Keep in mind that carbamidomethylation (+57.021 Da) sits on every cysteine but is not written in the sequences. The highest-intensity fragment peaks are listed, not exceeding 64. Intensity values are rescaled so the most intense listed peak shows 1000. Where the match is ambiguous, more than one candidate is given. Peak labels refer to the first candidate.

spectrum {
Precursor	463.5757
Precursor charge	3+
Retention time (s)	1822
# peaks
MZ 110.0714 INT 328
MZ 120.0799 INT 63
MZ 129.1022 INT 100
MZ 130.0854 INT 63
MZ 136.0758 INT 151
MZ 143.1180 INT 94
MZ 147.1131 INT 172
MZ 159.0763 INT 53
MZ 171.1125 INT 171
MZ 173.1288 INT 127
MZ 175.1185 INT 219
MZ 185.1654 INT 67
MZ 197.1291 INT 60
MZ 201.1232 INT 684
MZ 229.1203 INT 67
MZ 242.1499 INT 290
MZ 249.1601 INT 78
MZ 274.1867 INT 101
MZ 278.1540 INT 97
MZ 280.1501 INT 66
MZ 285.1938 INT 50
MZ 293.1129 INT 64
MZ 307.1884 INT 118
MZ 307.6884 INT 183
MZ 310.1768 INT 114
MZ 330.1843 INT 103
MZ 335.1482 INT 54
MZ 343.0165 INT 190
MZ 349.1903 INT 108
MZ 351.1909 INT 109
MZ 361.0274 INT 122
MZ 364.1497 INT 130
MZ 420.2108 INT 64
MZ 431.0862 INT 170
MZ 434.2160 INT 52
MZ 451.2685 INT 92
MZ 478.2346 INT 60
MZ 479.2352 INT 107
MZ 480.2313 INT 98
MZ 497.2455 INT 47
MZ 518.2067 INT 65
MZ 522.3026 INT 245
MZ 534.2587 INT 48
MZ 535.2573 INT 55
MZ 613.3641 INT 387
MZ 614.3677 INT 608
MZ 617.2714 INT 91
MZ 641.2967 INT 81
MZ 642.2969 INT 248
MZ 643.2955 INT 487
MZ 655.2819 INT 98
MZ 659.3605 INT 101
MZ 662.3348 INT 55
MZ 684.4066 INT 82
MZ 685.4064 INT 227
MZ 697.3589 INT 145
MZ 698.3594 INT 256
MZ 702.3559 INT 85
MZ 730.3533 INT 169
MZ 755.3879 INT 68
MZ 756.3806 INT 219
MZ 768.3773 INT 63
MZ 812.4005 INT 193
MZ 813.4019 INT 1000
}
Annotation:
175.12: y1
451.27: y3
522.30: y4
659.36: y5
330.18: y5^2
518.21: b4
617.27: b5
730.35: b6
702.36: a6
110.07: imm(H)
136.08: imm(Y)
Leading candidate: MDRDVLHAYLR
How sure: 99%
Also possible: nothing close
Elemental formula: C60H97N19O17S
Calculated monoisotopic mass: 1387.7031 Da
Mass error: +1.6 ppm
Share of listed intensity explained: 16%
Cleavages seen: 6 of 10
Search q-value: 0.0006
From protein: Mitochondrial-processing peptidase subunit alpha (PMPCA, Q0P5M8)
Residues: 233-243
Organism: Bos taurus
Order not shown by the fragments: M1-D4, Y9-L10

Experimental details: The specimen is from Bos taurus. Sample conditions: strain: Holstein; material: rumen epithelium. The enzyme used for digestion was trypsin. Fragmentation: HCD; instrument: Q Exactive HF.